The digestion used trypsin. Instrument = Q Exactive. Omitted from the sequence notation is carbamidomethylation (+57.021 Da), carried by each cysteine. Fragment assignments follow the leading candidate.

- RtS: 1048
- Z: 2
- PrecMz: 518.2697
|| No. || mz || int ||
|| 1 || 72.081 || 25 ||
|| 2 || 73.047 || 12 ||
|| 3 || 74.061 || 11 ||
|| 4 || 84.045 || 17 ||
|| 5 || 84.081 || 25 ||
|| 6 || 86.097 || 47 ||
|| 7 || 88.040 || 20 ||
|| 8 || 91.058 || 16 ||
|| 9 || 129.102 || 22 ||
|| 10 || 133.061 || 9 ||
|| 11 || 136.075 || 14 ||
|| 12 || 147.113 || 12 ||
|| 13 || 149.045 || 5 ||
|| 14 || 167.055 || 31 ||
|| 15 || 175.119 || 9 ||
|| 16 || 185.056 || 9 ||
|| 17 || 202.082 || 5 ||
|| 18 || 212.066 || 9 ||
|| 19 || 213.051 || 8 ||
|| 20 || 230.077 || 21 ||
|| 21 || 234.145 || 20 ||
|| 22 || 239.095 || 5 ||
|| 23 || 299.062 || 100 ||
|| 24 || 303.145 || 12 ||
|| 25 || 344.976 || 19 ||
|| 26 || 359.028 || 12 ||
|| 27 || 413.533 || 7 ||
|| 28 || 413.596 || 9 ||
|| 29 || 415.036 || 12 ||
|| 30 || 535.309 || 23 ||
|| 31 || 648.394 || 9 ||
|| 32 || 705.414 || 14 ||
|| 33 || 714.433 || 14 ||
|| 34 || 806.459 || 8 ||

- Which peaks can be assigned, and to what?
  {"y_1 +K": 147.113, "y_2 +S": 234.145, "y_5 +TTV": 535.309, "y_6 +I": 648.394, "y_7 +G": 705.414, "y_8 +T": 806.459, "b_2 +DN": 230.077, "y_1-H2O": 129.102, "b_2-H2O": 212.066, "b_2-NH3": 213.051, "a_1": 88.040, "a_2": 202.082, "immonium V": 72.081, "immonium T": 74.061, "immonium K-NH3": 84.081, "immonium L/I": 86.097}

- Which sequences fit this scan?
  DNTGITTVSK
Estimated confidence: very high, 99%

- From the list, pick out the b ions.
  b2.

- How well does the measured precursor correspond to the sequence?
  theoretical_mz=518.2695; error=+0.4 ppm.